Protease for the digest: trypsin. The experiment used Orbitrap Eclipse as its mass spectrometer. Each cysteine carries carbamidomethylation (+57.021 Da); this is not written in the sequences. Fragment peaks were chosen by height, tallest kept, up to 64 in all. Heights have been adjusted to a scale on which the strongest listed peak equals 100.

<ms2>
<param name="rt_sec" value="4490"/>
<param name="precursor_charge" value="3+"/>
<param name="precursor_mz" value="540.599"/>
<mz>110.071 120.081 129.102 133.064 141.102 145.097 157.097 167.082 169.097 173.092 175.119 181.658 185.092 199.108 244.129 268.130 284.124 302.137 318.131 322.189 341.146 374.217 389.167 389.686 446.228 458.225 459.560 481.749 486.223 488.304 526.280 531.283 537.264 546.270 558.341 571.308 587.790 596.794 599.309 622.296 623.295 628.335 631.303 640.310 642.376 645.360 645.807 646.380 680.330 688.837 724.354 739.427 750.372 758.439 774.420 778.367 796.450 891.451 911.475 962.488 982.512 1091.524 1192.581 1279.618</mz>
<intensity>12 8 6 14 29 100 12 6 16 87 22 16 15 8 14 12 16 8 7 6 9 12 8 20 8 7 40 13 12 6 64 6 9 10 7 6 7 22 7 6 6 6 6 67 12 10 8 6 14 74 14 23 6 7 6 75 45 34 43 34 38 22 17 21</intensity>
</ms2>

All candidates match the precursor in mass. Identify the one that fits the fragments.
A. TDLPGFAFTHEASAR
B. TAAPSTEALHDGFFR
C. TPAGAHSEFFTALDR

Best fit: B
Ion types: b and y; matched: 3 for A, 19 for B and 4 for C.

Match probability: 0.99
Fragment matches:
- 110.071: imm(H)
- 120.081: imm(F)
- 141.102: internal-AP-CO
- 145.097: a2
- 157.097: internal-PS-CO
- 167.082: internal-PS-H2O
- 169.097: internal-AP
- 173.092: b2
- 175.119: y1
- 185.092: internal-PS
- 244.129: b3
- 284.124: internal-TEA-H2O
- 302.137: internal-TEA
- 318.131: internal-STE
- 322.189: y2
- 389.167: internal-STEA
- 389.686: y6++
- 446.228: y7++
- 459.560: y12+++
- 481.749: y8++
- 486.223: internal-PSTEA
- 526.280: y4
- 537.264: y9-H2O++
- 546.270: y9++
- 587.790: y10-H2O++
- 596.794: y10++
- 599.309: internal-PSTEAL
- 623.295: y5-H2O
- 631.303: y11-H2O++
- 640.310: y11++
- 688.837: y12++
- 724.354: y13++
- 778.367: y6
- 891.451: y7
- 962.488: y8
- 1091.524: y9
- 1192.581: y10
- 1279.618: y11